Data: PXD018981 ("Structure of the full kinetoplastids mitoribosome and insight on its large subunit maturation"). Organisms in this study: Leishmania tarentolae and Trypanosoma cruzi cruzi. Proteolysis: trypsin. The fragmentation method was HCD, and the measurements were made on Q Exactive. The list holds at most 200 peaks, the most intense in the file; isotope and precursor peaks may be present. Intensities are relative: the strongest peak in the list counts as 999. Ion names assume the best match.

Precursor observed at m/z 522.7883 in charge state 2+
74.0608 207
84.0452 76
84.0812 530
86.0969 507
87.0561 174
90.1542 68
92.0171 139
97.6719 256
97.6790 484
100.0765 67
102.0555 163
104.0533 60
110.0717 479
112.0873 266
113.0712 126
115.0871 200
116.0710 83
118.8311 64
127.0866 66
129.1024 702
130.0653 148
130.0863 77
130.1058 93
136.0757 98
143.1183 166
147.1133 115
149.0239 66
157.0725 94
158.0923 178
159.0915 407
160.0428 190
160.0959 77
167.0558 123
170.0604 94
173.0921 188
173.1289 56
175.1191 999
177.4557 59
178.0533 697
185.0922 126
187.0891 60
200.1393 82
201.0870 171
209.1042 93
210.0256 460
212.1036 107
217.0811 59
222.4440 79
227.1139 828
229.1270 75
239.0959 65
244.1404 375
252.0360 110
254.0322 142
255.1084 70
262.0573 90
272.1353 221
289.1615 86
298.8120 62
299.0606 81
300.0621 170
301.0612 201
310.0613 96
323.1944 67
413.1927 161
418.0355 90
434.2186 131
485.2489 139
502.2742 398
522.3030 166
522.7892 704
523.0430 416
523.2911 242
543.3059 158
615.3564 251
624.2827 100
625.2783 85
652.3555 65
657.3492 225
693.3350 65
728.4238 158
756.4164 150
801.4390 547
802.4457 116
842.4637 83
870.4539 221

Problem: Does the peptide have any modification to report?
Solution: No modification to report.

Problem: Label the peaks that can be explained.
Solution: y1 +R 175.1191, y2 +N 289.1615, y4 +NV 502.2742, y5 +I 615.3564, y6 +W 801.4390, b2 +SR 244.1404, b4 +WI 543.3059, b5 +N 657.3492, b6 +V 756.4164, b7 +N 870.4539, y1-NH3 158.0923, y2-NH3 272.1353, y4-NH3 485.2489, b2-NH3 227.1139, b3-NH3 413.1927, a6 728.4238, a7 842.4637, precursor++ 522.7892, immonium L/I 86.0969, immonium N 87.0561, immonium R-NH3 112.0873, immonium W 159.0915, immonium W isotope 160.0959, precursor++ isotope 523.2911, y6 isotope 802.4457

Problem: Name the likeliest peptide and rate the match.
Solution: SRWINVNR (0.99)

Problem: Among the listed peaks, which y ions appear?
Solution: y1, y2, y4, y5 and y6.

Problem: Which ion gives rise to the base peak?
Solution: The peak at m/z 175.1191 comes from y1, that is, the last residue (R), charge 1+.

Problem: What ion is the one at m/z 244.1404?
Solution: m/z 244.1404 corresponds to b2, i.e. the first 2 residues (SR), charge 1+.

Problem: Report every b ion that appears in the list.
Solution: b2, b4, b5, b6 and b7.